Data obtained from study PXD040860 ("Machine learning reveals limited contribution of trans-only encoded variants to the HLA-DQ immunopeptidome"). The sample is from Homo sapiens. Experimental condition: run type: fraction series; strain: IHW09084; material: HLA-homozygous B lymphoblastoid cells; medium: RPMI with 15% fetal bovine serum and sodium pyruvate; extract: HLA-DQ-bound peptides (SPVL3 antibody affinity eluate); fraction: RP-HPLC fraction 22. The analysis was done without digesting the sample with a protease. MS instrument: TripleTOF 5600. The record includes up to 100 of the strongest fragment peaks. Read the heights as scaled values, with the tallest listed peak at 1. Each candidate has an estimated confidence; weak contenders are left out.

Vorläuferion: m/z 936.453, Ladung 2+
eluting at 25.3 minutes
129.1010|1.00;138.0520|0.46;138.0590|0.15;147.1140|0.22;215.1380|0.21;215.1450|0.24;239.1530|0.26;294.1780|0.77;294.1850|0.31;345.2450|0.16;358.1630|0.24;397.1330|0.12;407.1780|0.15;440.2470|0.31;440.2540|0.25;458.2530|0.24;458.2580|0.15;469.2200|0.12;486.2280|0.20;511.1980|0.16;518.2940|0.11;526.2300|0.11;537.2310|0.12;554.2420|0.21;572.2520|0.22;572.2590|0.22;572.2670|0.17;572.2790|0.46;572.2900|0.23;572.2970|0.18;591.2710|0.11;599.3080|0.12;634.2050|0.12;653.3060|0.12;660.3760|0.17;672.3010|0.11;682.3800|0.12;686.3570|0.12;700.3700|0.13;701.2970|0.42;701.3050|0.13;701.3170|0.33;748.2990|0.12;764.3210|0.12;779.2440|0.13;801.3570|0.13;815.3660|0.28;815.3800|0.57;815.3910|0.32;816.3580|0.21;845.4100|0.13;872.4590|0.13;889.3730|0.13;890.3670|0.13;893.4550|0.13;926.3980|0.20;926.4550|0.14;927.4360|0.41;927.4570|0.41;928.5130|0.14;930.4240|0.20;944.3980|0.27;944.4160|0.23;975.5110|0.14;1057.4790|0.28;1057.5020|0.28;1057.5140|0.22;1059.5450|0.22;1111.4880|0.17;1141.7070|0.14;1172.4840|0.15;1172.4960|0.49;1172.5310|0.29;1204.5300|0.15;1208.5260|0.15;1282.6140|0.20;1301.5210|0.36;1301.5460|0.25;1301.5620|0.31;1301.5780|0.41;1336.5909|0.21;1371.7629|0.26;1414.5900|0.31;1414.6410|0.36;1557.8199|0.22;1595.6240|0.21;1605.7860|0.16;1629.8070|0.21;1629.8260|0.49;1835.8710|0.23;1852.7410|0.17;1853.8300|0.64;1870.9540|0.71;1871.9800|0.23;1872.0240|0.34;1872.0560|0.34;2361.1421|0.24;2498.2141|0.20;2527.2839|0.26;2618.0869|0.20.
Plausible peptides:
1. EIKSLEDLQDEYDFK | 0.99
Molecular formula: C83H126N18O31; Share of listed intensity explained: 25%; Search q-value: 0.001; From protein: Signal transducer and activator of transcription 1-alpha/beta (STAT1, P42224); Species: Homo sapiens
What each peak is:
147.1140  y1+
294.1780  y2+
572.2670  y4+
701.3170  y5+
944.3980  y7+
1057.4790  y8+
1172.4960  y9+
1301.5460  y10+
1414.6410  y11+
815.3910  y13++
458.2580  b4+
928.5130  b8+
129.1010  y1-H2O+
926.3980  y7-H2O+
440.2470  b4-H2O+
682.3800  b6-H2O+
1282.6140  b11-H2O+
215.1380  a2+
927.4360  precursor-H2O++